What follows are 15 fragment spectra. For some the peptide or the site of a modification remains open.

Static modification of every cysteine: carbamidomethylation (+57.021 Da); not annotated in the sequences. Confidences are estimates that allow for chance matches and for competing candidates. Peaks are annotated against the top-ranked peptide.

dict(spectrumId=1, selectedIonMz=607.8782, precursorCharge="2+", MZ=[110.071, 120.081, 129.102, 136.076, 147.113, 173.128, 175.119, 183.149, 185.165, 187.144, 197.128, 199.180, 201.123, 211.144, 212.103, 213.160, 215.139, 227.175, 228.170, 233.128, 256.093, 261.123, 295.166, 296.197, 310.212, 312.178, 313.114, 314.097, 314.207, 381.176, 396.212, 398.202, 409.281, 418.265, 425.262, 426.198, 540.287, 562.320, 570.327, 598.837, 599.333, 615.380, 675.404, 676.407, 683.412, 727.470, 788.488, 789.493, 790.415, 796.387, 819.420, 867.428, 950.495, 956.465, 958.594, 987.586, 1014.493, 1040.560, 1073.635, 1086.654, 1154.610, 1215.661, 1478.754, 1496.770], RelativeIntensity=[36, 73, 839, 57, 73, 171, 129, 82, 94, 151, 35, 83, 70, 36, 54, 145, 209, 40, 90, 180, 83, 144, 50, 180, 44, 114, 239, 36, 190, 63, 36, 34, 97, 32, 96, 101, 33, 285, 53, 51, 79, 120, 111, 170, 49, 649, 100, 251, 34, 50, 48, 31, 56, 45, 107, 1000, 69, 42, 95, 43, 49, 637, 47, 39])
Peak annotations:
m/z 147.113: y1 +K
m/z 418.265: y4 +ISA
m/z 727.470: y7 +PLV
m/z 987.586: y9 +PY
m/z 1086.654: y10 +V
m/z 228.170: b2 +KV
m/z 129.102: y1-H2O
m/z 201.123: y2-NH3
m/z 211.144: b2-NH3
m/z 310.212: int. PLV
m/z 570.327: int. PYPLV
m/z 683.412: int. PYPLVI
m/z 136.076: imm Y
Candidate: KVPYPLVISAK
Probability correct: 0.99
Modifications: none; Intensity explained: 36%

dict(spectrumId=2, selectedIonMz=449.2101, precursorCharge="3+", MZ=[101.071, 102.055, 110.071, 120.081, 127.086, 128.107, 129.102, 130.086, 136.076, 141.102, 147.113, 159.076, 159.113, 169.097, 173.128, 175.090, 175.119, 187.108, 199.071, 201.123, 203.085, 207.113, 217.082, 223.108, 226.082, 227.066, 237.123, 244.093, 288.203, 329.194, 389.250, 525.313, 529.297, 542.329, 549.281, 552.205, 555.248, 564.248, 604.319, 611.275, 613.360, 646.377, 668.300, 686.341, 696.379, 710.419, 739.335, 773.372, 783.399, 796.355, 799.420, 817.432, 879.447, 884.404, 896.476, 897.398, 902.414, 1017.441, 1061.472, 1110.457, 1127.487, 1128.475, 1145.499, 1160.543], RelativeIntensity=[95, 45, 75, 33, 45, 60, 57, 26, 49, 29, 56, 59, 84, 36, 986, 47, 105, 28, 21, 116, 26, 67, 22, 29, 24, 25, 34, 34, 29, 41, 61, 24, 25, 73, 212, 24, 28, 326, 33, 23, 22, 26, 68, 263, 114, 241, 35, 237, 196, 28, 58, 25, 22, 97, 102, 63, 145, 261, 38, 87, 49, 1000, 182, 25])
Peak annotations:
m/z 175.119: y1 +R
m/z 288.203: y2 +I
m/z 389.250: y3 +T
m/z 549.281: y4 +C
m/z 686.341: y5 +H
m/z 773.372: y6 +S
m/z 902.414: y7 +E
m/z 1017.441: y8 +D
m/z 1145.499: y9 +Q
m/z 201.123: b2 +SI
m/z 884.404: y7-H2O
m/z 1127.487: y9-H2O
m/z 1128.475: y9-NH3
m/z 564.248: y9-H2O^2
m/z 173.128: a2
m/z 199.071: int. ES-H2O
m/z 217.082: int. ES
m/z 244.093: int. QD
m/z 101.071: imm Q
m/z 102.055: imm E
m/z 110.071: imm H
Candidate: SIQDESHCTIR
Probability correct: 0.99
Modifications: only the fixed ones; Intensity explained: 66%

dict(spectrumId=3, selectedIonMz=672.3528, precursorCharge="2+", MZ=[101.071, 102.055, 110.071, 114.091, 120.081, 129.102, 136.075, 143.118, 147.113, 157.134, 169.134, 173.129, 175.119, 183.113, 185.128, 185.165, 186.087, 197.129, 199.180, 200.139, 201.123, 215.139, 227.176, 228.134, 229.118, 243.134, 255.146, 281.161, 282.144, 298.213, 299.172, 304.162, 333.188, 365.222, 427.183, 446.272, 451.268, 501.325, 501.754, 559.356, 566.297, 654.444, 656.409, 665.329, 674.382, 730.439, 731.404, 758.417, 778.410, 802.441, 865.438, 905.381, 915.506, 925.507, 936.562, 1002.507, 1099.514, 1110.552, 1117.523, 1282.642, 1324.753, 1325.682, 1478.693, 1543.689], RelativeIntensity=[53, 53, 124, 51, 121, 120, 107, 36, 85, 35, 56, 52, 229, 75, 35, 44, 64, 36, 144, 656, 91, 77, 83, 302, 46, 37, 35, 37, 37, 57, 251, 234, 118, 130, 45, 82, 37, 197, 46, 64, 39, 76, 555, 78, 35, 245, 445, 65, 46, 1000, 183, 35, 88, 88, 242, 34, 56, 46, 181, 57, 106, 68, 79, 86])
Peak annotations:
m/z 175.119: y1 +R
m/z 304.162: y2 +E
m/z 665.329: y5 +VFD
m/z 778.410: y6 +I
m/z 865.438: y7 +S
m/z 1002.507: y8 +H
m/z 501.754: y8^2
m/z 1117.523: y9 +D
m/z 227.176: b2 +LI
m/z 566.297: b5 +DHS
m/z 925.507: b8 +IVF
m/z 1099.514: y9-H2O
m/z 199.180: a2
m/z 102.055: imm E
m/z 110.071: imm H
m/z 120.081: imm F
Candidate: LIDHSIVFDER
Probability correct: 0.99
Modifications: none; Intensity explained: 21%

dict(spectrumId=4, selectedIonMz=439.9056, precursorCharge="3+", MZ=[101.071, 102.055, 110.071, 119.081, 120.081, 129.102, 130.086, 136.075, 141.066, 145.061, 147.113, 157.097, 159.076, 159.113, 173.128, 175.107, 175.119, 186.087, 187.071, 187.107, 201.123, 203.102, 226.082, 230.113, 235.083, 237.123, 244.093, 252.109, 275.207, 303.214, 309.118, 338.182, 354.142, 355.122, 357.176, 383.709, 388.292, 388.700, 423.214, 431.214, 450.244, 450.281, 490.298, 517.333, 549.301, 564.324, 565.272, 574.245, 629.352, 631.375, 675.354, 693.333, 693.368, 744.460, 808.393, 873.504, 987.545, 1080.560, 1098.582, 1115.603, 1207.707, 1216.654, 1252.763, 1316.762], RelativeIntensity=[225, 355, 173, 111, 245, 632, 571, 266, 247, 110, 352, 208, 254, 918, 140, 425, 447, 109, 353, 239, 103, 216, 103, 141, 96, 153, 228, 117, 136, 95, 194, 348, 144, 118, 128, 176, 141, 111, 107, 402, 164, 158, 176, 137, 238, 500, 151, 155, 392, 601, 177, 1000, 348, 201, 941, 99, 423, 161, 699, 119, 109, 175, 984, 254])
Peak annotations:
m/z 147.113: y1 +K
m/z 275.207: y2 +K
m/z 388.292: y3 +L
m/z 517.333: y4 +E
m/z 631.375: y5 +N
m/z 744.460: y6 +I
m/z 873.504: y7 +E
m/z 987.545: y8 +N
m/z 1115.603: y9 +Q
m/z 1216.654: y10 +T
m/z 203.102: b2 +TT
m/z 574.245: b5 +QNE
m/z 129.102: y1-H2O
m/z 130.086: y1-NH3
m/z 1098.582: y9-NH3
m/z 549.301: y9-H2O^2
m/z 175.107: a2
m/z 357.176: int. NEI
m/z 101.071: imm Q
m/z 102.055: imm E
Candidate: TTQNEINELKK
Probability correct: 0.99
Modifications: none; Intensity explained: 34%

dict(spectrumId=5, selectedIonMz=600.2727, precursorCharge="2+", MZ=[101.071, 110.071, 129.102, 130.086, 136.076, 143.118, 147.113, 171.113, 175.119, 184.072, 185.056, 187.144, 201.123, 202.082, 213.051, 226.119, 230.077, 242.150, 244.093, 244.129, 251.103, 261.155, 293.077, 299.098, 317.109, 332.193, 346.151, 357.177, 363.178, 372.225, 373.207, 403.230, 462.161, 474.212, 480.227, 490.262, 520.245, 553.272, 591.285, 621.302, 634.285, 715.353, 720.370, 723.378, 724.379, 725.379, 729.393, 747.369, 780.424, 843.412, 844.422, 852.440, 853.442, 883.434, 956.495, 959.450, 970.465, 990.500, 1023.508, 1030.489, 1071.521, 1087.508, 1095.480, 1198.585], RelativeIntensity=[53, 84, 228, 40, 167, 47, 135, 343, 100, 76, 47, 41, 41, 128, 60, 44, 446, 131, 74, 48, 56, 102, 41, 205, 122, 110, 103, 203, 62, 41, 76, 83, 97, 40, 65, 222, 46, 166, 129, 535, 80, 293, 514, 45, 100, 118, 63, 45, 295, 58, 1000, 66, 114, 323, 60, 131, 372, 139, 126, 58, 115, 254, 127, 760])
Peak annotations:
m/z 147.113: y1 +K
m/z 261.155: y3 +GG
m/z 332.193: y4 +A
m/z 403.230: y5 +A
m/z 490.262: y6 +S
m/z 621.302: y7 +M
m/z 720.370: y8 +V
m/z 883.434: y9 +Y
m/z 970.465: y10 +S
m/z 230.077: b2 +ND
m/z 317.109: b3 +S
m/z 129.102: y1-H2O
m/z 130.086: y1-NH3
m/z 244.129: y3-NH3
m/z 213.051: b2-NH3
m/z 299.098: b3-H2O
m/z 462.161: b4-H2O
m/z 202.082: a2
m/z 136.076: imm Y
Candidate: NDSYVMSAAGGK
Probability correct: 0.99
Modifications: none; Intensity explained: 39%

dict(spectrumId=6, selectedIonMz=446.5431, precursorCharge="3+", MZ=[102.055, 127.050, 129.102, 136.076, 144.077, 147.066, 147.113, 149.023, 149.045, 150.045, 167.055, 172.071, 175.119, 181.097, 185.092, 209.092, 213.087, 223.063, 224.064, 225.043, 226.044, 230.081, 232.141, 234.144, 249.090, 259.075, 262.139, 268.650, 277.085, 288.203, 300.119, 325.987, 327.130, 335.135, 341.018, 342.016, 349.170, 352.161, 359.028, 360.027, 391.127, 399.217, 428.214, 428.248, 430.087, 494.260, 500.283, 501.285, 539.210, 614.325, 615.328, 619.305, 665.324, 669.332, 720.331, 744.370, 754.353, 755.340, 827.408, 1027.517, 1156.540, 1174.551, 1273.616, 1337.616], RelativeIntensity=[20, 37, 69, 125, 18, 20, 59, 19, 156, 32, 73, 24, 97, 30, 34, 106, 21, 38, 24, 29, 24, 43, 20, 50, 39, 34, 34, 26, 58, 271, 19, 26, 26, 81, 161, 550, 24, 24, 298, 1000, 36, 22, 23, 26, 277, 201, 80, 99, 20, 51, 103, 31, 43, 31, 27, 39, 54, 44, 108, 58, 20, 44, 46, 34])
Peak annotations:
m/z 175.119: y1 +R
m/z 288.203: y2 +I
m/z 669.332: y5 +DEH
m/z 399.217: y6^2 +K
m/z 1027.517: y8 +TE
m/z 1174.551: y9 +M[Oxidation]
m/z 268.650: y4-H2O^2
m/z 1156.540: y9-H2O
m/z 1337.616: precursor
m/z 102.055: imm E
m/z 136.076: imm Y
Candidate: YM[Oxidation]TEKDEHIR
Probability correct: 0.90
Modifications: oxidation on M2; Intensity explained: 14%

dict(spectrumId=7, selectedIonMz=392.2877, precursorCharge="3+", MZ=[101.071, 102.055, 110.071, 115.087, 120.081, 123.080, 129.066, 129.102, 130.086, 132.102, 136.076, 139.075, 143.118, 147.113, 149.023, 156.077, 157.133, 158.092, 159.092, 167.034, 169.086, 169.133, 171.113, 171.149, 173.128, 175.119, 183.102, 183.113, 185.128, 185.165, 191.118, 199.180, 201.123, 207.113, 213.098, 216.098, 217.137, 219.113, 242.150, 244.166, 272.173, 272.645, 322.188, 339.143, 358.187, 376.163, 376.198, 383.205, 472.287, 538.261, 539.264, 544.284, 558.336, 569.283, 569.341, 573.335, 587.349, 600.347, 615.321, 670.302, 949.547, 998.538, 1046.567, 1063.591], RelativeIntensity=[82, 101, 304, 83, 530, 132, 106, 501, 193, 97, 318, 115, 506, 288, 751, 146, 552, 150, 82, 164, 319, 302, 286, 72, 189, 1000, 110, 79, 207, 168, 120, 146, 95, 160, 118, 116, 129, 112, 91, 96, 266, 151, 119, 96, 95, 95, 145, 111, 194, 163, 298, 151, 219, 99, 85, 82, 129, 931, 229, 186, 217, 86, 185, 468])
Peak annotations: -
Candidate: unknown

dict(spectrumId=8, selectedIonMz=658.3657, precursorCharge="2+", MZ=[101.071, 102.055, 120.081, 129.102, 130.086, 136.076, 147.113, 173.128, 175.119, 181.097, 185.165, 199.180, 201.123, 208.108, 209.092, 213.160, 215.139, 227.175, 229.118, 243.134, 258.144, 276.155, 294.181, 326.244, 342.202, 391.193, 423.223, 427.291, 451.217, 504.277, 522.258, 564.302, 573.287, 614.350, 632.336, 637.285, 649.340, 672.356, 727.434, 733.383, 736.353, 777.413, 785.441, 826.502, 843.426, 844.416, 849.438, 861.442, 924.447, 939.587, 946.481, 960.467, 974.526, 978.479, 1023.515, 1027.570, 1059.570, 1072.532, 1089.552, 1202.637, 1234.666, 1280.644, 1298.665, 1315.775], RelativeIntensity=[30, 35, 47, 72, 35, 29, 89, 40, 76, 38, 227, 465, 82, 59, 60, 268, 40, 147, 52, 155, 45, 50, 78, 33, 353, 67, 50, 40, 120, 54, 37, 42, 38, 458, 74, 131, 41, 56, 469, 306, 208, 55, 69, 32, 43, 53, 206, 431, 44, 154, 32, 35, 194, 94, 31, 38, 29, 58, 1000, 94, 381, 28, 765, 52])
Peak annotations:
m/z 175.119: y1 +R
m/z 391.193: y3 +SE
m/z 504.277: y4 +L
m/z 632.336: y5 +Q
m/z 733.383: y6 +T
m/z 861.442: y7 +Q
m/z 974.526: y8 +I
m/z 1089.552: y9 +D
m/z 1202.637: y10 +I
m/z 227.175: b2 +II
m/z 342.202: b3 +D
m/z 843.426: y7-H2O
m/z 844.416: y7-NH3
m/z 1072.532: y9-NH3
m/z 199.180: a2
m/z 101.071: imm Q
m/z 102.055: imm E
Candidate: IIDIQTQLSER
Probability correct: 0.99
Modifications: none; Intensity explained: 40%

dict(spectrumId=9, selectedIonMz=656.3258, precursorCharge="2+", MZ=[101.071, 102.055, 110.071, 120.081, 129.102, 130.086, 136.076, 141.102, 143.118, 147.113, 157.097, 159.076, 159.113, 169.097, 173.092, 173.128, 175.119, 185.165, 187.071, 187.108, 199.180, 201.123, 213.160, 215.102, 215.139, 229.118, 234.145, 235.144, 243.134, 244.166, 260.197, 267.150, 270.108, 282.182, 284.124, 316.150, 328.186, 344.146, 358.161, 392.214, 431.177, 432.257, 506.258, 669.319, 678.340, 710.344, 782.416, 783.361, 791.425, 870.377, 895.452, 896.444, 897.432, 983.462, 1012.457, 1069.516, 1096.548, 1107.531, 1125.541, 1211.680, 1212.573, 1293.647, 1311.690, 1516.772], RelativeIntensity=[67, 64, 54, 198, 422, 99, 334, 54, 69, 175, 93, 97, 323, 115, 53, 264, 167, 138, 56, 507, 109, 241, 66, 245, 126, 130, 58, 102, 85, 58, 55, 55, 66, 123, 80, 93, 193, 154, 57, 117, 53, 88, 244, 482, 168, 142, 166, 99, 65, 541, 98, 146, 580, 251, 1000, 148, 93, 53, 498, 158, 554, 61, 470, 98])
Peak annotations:
m/z 147.113: y1 +K
m/z 234.145: y2 +S
m/z 392.214: y4 +GT
m/z 506.258: y5 +N
m/z 669.319: y6 +Y
m/z 897.432: y8 +DL
m/z 1012.457: y9 +D
m/z 1125.541: y10 +L
m/z 1212.573: y11 +S
m/z 187.108: b2 +VS
m/z 129.102: y1-H2O
m/z 130.086: y1-NH3
m/z 1107.531: y10-H2O
m/z 169.097: b2-H2O
m/z 282.182: b3-H2O
m/z 159.113: a2
m/z 159.076: int. GT
m/z 173.128: int. SL-CO
m/z 201.123: int. SL
m/z 229.118: int. LD
m/z 316.150: int. SLD
m/z 344.146: int. LDD
m/z 431.177: int. SLDD
m/z 136.076: imm Y
Candidate: VSLDDLYNGTSK
Probability correct: 0.99
Modifications: none; Intensity explained: 57%

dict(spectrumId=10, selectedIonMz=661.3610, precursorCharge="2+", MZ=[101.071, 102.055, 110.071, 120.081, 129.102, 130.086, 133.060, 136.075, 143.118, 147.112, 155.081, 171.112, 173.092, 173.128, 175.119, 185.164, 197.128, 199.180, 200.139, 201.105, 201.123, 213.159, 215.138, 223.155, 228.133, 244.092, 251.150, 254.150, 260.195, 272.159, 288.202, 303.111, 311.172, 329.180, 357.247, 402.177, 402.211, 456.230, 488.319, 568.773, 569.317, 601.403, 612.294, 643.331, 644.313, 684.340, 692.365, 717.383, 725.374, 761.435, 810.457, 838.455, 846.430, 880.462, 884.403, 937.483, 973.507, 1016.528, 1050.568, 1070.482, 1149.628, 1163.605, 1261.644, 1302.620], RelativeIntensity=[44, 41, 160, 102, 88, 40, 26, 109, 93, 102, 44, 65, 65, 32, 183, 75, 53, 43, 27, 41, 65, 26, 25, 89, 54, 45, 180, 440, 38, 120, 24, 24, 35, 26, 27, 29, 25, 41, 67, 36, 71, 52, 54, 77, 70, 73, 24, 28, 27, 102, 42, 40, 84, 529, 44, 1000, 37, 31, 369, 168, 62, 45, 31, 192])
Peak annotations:
m/z 175.119: y1 +R
m/z 456.230: y4 +GSH
m/z 569.317: y5 +L
m/z 684.340: y6 +D
m/z 880.462: y8 +PV
m/z 937.483: y9 +G
m/z 1050.568: y10 +I
m/z 1149.628: y11 +V
m/z 173.092: b2 +AT
m/z 272.159: b3 +V
m/z 155.081: b2-H2O
m/z 254.150: b3-H2O
m/z 143.118: int. IG-CO
m/z 171.112: int. IG
m/z 173.128: int. TV-CO
m/z 185.164: int. VI-CO
m/z 197.128: int. PV
m/z 201.123: int. TV
m/z 213.159: int. VI
m/z 110.071: imm H
Candidate: ATVIGPVDLGSHR
Probability correct: 0.90
Modifications: none; Intensity explained: 58%

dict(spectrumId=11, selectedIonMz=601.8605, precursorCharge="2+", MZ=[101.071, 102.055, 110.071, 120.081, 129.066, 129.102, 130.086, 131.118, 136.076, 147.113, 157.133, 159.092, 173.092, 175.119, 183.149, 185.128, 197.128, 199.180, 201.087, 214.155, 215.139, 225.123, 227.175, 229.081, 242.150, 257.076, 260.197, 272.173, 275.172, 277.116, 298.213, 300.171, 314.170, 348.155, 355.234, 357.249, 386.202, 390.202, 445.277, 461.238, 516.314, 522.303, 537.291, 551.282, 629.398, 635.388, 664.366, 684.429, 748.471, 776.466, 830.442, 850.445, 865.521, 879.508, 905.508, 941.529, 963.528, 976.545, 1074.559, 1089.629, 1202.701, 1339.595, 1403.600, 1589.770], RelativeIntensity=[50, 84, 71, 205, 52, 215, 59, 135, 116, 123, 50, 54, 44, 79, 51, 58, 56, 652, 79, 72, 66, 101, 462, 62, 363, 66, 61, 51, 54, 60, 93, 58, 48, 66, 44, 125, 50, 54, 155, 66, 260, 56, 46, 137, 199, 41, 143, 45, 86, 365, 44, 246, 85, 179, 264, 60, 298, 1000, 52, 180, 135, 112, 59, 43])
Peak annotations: -
Candidate: not identified

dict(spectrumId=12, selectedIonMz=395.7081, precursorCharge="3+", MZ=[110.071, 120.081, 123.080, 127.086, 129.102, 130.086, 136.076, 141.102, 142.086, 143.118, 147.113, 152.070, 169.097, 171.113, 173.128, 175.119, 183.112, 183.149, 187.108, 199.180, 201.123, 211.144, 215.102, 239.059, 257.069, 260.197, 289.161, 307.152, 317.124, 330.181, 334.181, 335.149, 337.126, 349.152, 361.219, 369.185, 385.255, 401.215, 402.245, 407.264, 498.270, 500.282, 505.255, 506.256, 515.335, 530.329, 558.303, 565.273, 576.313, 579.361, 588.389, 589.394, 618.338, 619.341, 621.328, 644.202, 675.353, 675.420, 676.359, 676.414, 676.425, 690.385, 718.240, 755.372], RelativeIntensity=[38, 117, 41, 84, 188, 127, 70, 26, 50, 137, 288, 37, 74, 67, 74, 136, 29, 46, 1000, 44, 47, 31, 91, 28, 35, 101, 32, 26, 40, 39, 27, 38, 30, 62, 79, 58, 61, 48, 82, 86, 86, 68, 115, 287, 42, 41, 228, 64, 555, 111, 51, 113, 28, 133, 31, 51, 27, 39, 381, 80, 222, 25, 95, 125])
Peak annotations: -
Candidate: unassigned

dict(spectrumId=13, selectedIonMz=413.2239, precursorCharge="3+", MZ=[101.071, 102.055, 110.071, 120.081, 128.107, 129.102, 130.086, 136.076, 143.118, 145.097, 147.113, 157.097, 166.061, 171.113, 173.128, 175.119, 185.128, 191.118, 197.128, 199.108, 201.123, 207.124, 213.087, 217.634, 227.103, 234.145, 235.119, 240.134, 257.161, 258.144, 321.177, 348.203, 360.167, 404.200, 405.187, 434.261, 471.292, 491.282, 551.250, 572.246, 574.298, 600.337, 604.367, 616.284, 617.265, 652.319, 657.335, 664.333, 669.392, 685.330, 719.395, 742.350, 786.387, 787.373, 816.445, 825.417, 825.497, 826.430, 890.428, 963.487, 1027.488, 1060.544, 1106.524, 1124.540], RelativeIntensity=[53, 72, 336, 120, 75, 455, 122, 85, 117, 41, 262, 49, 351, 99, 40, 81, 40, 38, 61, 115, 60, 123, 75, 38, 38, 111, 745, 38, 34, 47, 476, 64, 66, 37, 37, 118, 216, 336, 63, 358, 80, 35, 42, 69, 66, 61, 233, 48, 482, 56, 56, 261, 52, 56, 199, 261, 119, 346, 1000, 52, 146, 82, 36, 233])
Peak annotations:
m/z 147.113: y1 +K
m/z 234.145: y2 +S
m/z 321.177: y3 +S
m/z 434.261: y4 +I
m/z 217.634: y4^2
m/z 235.119: b2 +HP
m/z 129.102: y1-H2O
m/z 130.086: y1-NH3
m/z 786.387: b8-H2O
m/z 787.373: b8-NH3
m/z 207.124: a2
m/z 101.071: imm Q
m/z 110.071: imm H
Candidate: HPADIAQAISSK
Probability correct: 0.60
Close rivals: none of these (confidence 0.40)

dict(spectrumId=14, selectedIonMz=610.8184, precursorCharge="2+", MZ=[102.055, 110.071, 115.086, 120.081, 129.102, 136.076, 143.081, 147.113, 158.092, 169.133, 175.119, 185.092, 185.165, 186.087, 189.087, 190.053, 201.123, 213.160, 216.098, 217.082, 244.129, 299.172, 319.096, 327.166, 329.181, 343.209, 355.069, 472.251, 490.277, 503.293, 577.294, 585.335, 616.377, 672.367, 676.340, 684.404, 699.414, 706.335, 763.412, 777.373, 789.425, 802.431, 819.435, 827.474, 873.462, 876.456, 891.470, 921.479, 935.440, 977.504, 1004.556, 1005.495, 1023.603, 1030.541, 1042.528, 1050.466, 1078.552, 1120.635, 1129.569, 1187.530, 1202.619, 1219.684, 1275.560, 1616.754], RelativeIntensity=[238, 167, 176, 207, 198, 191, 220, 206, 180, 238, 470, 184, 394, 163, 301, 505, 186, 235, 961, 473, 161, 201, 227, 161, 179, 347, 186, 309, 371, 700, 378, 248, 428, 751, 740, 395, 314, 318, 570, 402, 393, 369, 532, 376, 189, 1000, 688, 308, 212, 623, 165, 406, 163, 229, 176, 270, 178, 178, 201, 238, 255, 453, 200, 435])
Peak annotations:
m/z 175.119: y1 +R
m/z 343.209: y3 +PA
m/z 472.251: y4 +E
m/z 585.335: y5 +I
m/z 672.367: y6 +S
m/z 819.435: y7 +F
m/z 876.456: y8 +G
m/z 977.504: y9 +T
m/z 1078.552: y10 +T
m/z 143.081: b2 +AA
m/z 244.129: b3 +T
m/z 158.092: y1-NH3
m/z 327.166: b4-H2O
m/z 115.086: a2
m/z 102.055: imm E
m/z 120.081: imm F
Candidate: AATTGFSIEPAR
Probability correct: 0.99
Modifications: none; Intensity explained: 27%

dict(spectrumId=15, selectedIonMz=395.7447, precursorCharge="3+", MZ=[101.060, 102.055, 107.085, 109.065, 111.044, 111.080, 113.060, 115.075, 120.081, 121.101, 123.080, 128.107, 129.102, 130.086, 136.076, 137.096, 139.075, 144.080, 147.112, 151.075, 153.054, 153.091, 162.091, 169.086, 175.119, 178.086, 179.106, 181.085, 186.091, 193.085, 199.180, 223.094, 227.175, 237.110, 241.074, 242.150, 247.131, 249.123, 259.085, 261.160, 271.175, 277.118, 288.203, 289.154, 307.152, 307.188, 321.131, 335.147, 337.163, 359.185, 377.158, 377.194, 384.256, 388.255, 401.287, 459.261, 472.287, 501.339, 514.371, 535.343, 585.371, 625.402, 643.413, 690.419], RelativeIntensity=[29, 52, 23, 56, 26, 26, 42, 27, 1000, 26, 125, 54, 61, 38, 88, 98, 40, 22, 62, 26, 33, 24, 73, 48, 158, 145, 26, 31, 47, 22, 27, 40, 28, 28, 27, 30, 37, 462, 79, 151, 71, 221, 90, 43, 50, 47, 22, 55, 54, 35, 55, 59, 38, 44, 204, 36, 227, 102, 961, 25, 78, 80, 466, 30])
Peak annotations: -
Candidate: not identified

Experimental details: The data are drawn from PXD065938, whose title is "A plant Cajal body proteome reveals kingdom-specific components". The origin of the sample is Nicotiana benthamiana. Peptides were produced with trypsin as the protease. Processing: isotope clusters collapsed and converted to charge 1; other peaks left as measured.